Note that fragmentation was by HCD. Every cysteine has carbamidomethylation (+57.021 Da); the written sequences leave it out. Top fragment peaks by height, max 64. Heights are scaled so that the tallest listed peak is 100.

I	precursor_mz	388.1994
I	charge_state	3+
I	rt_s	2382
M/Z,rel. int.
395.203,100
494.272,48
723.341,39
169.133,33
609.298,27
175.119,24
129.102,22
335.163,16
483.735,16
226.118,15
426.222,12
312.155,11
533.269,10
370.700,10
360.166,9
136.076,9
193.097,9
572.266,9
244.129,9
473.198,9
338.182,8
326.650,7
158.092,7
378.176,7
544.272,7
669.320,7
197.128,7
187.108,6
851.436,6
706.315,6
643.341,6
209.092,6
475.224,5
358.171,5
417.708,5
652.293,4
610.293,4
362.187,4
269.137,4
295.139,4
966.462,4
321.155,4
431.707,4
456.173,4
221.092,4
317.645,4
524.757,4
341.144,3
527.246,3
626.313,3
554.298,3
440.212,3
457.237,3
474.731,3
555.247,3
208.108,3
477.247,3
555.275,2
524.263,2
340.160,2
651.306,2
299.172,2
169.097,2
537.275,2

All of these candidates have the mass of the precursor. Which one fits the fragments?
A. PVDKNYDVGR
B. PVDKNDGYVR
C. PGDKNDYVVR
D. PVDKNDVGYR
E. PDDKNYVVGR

Answer: D

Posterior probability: 99%
What each peak is:
136.076 Y immonium
158.092 y1-NH3
169.133 a2
175.119 y1
193.097 internal-GY-CO
197.128 b2
221.092 internal-GY
244.129 internal-DK
269.137 b5-NH3²⁺
312.155 b3
321.155 y2-NH3
326.650 b6-NH3²⁺
335.163 b6²⁺
338.182 y2
358.171 internal-DKN
378.176 y3-NH3
395.203 y3
417.708 y7-NH3²⁺
426.222 y7²⁺
457.237 internal-VDKN
473.198 internal-DKND
474.731 y8-H2O²⁺
475.224 y8-NH3²⁺
477.247 y4-NH3
483.735 y8²⁺
494.272 y4
524.263 y9-H2O²⁺
524.757 y9-NH3²⁺
533.269 y9²⁺
554.298 b5
609.298 y5
651.306 b6-H2O
652.293 b6-NH3
669.320 b6
706.315 y6-NH3
723.341 y6
851.436 y7
966.462 y8